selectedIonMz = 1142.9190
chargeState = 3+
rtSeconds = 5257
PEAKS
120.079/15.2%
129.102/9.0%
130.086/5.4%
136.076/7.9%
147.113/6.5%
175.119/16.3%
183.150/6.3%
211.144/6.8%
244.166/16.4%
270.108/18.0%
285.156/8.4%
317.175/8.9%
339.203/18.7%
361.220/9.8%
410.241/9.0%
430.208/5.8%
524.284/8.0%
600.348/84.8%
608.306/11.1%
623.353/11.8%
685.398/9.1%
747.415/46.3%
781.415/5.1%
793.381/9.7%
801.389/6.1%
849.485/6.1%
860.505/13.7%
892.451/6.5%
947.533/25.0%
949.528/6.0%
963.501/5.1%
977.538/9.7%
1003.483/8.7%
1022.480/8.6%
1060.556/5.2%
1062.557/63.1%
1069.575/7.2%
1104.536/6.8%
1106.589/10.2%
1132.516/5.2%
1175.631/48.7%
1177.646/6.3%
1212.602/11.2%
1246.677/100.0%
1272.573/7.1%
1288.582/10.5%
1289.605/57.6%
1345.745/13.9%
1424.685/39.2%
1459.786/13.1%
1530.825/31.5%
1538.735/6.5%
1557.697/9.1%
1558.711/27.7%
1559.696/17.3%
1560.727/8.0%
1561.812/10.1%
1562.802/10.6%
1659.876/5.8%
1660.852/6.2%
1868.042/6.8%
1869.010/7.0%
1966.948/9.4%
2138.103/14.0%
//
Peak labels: 120.08: F immonium; 175.12: y1; 183.15: internal PL-CO; 211.14: internal PL; 270.11: internal PGD; 285.16: internal ANV; 339.20: internal PLQ; 361.22: y3; 410.24: internal PLQA; 430.21: b4; 524.28: internal PLQAN; 600.35: y6; 608.31: internal PGDPLQ; 623.35: internal PLQANV; 747.42: y7; 801.39: b9; 860.51: y8; 947.53: y9; 1003.48: b11; 1060.56: y21-H2O(2+); 1062.56: y10; 1069.58: y21(2+); 1104.54: b12; 1175.63: y11; 1246.68: y12; 1272.57: b14-NH3; 1289.61: b14; 1345.75: y13; 1459.79: y14; 1530.83: y15; 1558.71: b17; 1869.01: y18; 2138.10: y21
Proposed peptide: RSADGGVSATTTANPGDPLQANVAIDSLFPAASVR [secure]
Elemental formula: C145H236N44O52; Calculated mass: 3425.7175 Da; Precursor error: +5.1 ppm; Intensity explained: 71%; Bond coverage: 18 of 34; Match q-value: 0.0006; Neutral mass: 3425.735 Da

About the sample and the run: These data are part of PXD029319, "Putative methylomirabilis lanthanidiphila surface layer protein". The specimen is from Candidatus Methylomirabilis lanthanidiphila. Sample conditions: material: enriched S-layer patches from bioreactor enrichment culture; medium: nitrite mineral medium with methane; extract: S-layer enrichment (SDS boiling, ultracentrifugation). Proteins were subjected to digestion with trypsin. What were the spectra measured on? Q Exactive.